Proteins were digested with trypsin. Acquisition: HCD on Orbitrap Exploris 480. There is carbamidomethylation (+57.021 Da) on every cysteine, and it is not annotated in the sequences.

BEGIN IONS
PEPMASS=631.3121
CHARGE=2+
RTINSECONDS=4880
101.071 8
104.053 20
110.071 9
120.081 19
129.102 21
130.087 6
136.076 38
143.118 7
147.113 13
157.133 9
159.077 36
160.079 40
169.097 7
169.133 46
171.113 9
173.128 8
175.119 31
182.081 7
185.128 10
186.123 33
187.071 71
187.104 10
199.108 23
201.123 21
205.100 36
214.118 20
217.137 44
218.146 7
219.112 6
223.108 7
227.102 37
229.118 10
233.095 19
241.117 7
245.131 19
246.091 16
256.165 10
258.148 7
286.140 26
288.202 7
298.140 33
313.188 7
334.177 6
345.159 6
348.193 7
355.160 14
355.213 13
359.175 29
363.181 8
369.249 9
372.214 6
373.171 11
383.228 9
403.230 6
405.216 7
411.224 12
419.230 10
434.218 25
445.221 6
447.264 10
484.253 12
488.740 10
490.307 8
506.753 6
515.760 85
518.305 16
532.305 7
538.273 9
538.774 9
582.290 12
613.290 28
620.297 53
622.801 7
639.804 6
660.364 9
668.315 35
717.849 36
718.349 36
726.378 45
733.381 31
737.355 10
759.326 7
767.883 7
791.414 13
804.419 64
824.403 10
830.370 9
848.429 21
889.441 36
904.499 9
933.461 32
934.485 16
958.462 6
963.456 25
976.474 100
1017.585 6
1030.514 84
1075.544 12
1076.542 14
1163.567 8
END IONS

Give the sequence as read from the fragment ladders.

Given a precursor m/z of 631.3121 and a charge of 2+, the neutral mass equals 1260.610 Da.

Beginning at water plus a proton (19.018), read the y ions from the C-terminus:
y1 147.113: +128.095 = K
y2 218.146: +71.033 = A
y3 355.213: +137.067 = H
y4 484.253: +129.040 = E
y5 613.290: +129.037 = E
y6 726.378: +113.088 = L/I
y7 889.441: +163.063 = Y
y8 976.474: +87.033 = S
y9 1075.544: +99.070 = V
MH+ - last y ion: 186.07 = possibly W, or A + D, or E + G

b ladder from the N-terminus, baseline proton = 1.007:
b(n) 187.071: +186.064 = possibly W, or A + D, or E + G
b(n) 286.140: +99.069 = V
b(n) 373.171: +87.031 = S

Combined: [186.064 Da]VSYLEEHAK. These steps give only the mass of each gap. Mass does not tell L from I, so L stands for either.

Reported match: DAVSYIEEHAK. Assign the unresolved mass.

186.064 = DA (calculated 186.064)
Whole peptide: calculated 1260.599 Da, measured 1260.610.

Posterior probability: 0.90
Matched peaks: y1 = 147.113 | y2 = 218.146 | y3 = 355.213 | y4 = 484.253 | y5 = 613.290 | y6 = 726.378 | y7 = 889.441 | y7^2 = 445.221 | y8 = 976.474 | y8^2 = 488.740 | y9 = 1075.544 | y9^2 = 538.273 | b2 = 187.071 | b3 = 286.140 | b4 = 373.171 | y1-18 = 129.102 | y1-17 = 130.087 | y2-17 = 201.123 | y5-18^2 = 298.140 | y8-18 = 958.462 | b4-18 = 355.160 | a2 = 159.077 | a3 = 258.148 | p-17^2 = 622.801 | immonium H = 110.071 | immonium Y = 136.076 | y9^2 isotope = 538.774 | y9 isotope = 1076.542